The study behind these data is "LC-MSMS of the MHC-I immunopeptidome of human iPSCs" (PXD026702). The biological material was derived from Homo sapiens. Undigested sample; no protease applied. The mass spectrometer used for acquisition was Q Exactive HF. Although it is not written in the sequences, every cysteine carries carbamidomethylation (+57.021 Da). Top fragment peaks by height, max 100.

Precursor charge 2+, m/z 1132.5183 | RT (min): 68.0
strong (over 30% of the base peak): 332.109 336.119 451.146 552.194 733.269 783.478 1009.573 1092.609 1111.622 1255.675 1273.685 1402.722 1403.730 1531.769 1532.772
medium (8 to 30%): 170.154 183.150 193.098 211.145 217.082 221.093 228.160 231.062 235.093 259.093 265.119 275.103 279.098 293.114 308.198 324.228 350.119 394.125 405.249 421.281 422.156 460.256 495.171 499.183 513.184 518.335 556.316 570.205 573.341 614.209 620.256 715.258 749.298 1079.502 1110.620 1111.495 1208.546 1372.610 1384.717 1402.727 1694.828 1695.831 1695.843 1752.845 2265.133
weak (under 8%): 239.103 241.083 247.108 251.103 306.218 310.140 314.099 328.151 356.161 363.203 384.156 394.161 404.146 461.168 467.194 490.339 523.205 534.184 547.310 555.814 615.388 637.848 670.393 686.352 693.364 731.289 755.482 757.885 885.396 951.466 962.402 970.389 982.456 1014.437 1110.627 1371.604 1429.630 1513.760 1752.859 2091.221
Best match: IPLPPPPAPETYEEYGYDDT
Conf.: very strong, 99%
Chemical formula: C105H146N20O36 | Monoisotopic mass: 2263.0209 Da | From protein: KH domain-containing, RNA-binding, signal transduction-associated protein 1 (KHDRBS1, Q07666) | Species: Homo sapiens
Interpreted peaks: a2 183.15; internal YG-CO 193.10; b2 211.15; y2-H2O 217.08; internal YG 221.09; internal DD 231.06; y2 235.09; internal EE-H2O 241.08; internal TY-H2O 247.11; internal YD-CO 251.10; internal EE 259.09; internal TY 265.12; internal YE-H2O 275.10; internal YD 279.10; internal YE 293.11; b3-H2O 306.22; internal PLP 308.20; internal PET-H2O 310.14; b3 324.23; internal PET 328.15; y3-H2O 332.11; internal GYD 336.12; y3 350.12; internal PPPA 363.20; internal YGY 384.16; internal YDD 394.13; internal ETY 394.16; internal YEE-H2O 404.15; internal PLPP 405.25; b4 421.28; internal YEE 422.16; internal GYDD 451.15; internal PPPPA 460.26; a5 490.34; y4-H2O 495.17; internal YGYD 499.18; y4 513.18; b5 518.34; internal ETYE 523.21; y5-H2O 552.19; y5 570.21; b6 615.39; internal PETYE 620.26; y6-H2O 715.26; y6 733.27; internal PETYEE 749.30; a8 755.48; b8 783.48; b10 1009.57; b11-H2O 1092.61; b11 1110.62; b12-H2O 1255.68; b12 1273.69; b13-H2O 1384.72; b13 1402.73; b14-H2O 1513.76; b14 1531.77; b14 iso1 1532.77; b15 1694.83; b15 iso1 1695.83; b15 iso1 1695.84